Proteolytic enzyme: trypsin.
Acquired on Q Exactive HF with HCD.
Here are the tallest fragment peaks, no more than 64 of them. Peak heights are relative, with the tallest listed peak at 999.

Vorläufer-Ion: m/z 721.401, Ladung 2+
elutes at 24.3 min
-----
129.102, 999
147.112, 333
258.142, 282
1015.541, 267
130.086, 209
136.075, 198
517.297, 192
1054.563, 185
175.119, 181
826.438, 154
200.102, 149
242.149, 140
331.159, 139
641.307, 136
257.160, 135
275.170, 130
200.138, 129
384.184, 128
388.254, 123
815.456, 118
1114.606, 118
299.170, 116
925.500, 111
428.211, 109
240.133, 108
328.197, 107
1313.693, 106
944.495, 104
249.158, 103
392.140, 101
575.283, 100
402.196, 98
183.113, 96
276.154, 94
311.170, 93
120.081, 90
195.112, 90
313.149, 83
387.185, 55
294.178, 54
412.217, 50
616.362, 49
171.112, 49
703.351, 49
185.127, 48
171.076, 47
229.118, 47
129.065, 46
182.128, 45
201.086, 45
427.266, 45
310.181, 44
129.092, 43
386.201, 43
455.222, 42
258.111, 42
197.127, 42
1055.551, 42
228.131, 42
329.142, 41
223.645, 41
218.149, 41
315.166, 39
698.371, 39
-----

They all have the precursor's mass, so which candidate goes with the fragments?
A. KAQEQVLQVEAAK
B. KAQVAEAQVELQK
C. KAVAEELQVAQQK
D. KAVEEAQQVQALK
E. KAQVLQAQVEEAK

The answer is B, KAQVAEAQVELQK. Matching the b and y ions to the spectrum gives 8 for A, 17 for B, 4 for C, 3 for D and 9 for E.

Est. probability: 0.99
Explained peaks: 129.102 (y1-H2O), 130.086 (y1-NH3), 147.112 (y1), 171.112 (internal VA), 182.128 (b2-H2O), 183.113 (b2-NH3), 200.102 (internal AQ), 200.138 (b2), 201.086 (internal AE), 228.131 (internal QV), 229.118 (internal VE), 242.149 (internal LQ), 257.160 (y2-H2O), 258.142 (y2-NH3), 275.170 (y2), 299.170 (internal AQV), 311.170 (b3-NH3), 328.197 (b3), 329.142 (internal EAQ), 388.254 (y3), 427.266 (b4), 428.211 (internal QVAE), 517.297 (y4), 616.362 (y5), 698.371 (b7), 815.456 (y7), 826.438 (b8), 925.500 (b9), 944.495 (y8), 1015.541 (y9), 1054.563 (b10), 1114.606 (y10), 1313.693 (y12)